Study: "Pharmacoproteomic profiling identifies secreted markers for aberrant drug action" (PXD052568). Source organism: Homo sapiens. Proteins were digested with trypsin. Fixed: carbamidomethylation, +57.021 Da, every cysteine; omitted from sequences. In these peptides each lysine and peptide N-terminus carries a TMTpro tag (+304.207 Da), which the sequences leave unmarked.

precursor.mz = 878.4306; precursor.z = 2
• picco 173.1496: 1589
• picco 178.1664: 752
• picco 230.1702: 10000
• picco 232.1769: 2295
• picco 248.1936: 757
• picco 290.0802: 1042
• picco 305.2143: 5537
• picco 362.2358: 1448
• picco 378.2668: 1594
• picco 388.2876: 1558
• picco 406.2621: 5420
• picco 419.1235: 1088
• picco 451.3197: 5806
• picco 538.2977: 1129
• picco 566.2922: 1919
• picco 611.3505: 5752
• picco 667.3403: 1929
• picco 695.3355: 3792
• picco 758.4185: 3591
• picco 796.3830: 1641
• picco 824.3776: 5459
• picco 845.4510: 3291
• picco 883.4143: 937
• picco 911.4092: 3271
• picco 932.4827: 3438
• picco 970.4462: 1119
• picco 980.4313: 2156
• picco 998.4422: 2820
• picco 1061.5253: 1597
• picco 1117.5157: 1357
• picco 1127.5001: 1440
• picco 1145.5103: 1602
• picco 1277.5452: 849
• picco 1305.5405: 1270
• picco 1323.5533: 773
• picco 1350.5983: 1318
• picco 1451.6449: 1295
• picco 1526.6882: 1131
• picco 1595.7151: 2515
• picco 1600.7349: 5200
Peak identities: 451.3197 y1 +K; 611.3505 y2 +C; 758.4185 y3 +F; 845.4510 y4 +S; 932.4827 y5 +S; 1061.5253 y6 +E; 1350.5983 y8 +CE; 406.2621 b1 +T; 566.2922 b2 +C; 695.3355 b3 +E; 824.3776 b4 +E; 911.4092 b5 +S; 998.4422 b6 +S; 1145.5103 b7 +F; 1305.5405 b8 +C; 980.4313 b6-H2O; 1127.5001 b7-H2O; 378.2668 a1; 538.2977 a2; 667.3403 a3; 796.3830 a4; 883.4143 a5; 970.4462 a6; 1117.5157 a7; 1277.5452 a8; 290.0802 internal CE; 419.1235 internal CEE; 305.2143 whole tag
Potential peptides: {"TCEESSFCK": "99%"}
Chemical formula: C61[13C]14H120N14[15N]4O25S2
Error: +0.1 ppm
Explained intensity: 71%
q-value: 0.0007
Protein: Neutral alpha-glucosidase AB (GANAB, Q14697)